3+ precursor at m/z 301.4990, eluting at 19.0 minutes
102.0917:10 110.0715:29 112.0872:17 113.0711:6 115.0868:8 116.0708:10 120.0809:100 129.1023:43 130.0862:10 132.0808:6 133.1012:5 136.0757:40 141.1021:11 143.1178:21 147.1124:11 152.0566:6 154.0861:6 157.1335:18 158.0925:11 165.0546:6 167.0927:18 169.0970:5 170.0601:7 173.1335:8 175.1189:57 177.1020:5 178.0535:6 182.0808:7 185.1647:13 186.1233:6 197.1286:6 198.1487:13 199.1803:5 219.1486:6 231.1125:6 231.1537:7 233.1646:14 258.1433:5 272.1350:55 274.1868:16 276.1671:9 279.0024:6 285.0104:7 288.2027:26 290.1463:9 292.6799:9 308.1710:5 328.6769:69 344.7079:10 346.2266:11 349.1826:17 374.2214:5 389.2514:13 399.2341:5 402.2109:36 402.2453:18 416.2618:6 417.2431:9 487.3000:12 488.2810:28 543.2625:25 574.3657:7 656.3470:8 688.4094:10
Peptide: VFLH(+57.02)SSR
P(correct): 90%
Intensity explained: 44% | Cleavages seen: 5 of 6 | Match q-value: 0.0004 | Order not fixed by the main ion series: none
Peak labels: 110.0715 -> imm H, 112.0872 -> imm R-NH3, 120.0809 -> imm F, 158.0925 -> y(1)-NH3, 175.1189 -> y(1), 219.1486 -> a(2), 272.1350 -> y(4) 2+, 308.1710 -> internal LH(+57.02), 328.6769 -> y(5) 2+, 349.1826 -> y(3), 402.2109 -> y(6) 2+, 543.2625 -> y(4), 656.3470 -> y(5)

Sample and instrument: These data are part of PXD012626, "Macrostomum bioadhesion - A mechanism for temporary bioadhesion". Source species: Macrostomum lignano. Conditions of this sample: strain: DV1; material: adhesive footprints. Cleaved with trypsin. Fragmentation: HCD; instrument: Q Exactive.